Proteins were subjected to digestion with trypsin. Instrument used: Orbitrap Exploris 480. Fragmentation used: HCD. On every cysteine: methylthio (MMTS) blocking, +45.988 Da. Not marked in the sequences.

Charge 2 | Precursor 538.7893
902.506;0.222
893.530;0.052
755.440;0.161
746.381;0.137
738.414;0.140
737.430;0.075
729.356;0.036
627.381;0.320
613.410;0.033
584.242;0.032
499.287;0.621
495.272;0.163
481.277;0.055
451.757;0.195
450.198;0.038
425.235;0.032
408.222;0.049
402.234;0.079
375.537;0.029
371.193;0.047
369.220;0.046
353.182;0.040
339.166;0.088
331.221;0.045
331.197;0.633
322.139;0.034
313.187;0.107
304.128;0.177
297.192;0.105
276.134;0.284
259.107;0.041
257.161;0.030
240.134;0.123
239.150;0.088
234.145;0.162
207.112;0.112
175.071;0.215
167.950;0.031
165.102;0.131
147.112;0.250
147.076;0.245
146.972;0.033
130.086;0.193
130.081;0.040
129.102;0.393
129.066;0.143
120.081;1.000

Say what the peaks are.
{"147.112": "y1", "234.145": "y2", "331.197": "y3", "402.234": "y4", "499.287": "y5", "627.381": "y6", "755.440": "y7", "902.506": "y8", "451.757": "y8^2", "495.272": "y9^2", "175.071": "b2", "322.139": "b3", "450.198": "b4", "746.381": "b7", "129.102": "y1-H2O", "130.086": "y1-NH3", "313.187": "y3-H2O", "481.277": "y5-H2O", "737.430": "y7-H2O", "738.414": "y7-NH3", "369.220": "y7-H2O^2", "304.128": "b3-H2O", "729.356": "b7-NH3", "147.076": "a2", "257.161": "internal QK", "276.134": "internal FQ", "297.192": "internal KPA", "353.182": "internal PAPS", "120.081": "immonium F"}

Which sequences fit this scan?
{"SSFQKPAPSK": "99%"}

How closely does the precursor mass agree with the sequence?
The mass error is -2.0 ppm, as the calculated m/z is 538.7904.

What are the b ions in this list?
b2, b3, b4 and b7.

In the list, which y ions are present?
y1, y2, y3, y4, y5, y6, y7, y8 and y9.

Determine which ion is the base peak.
The peak at m/z 120.081 comes from immonium F, that is, the immonium ion of phenylalanine.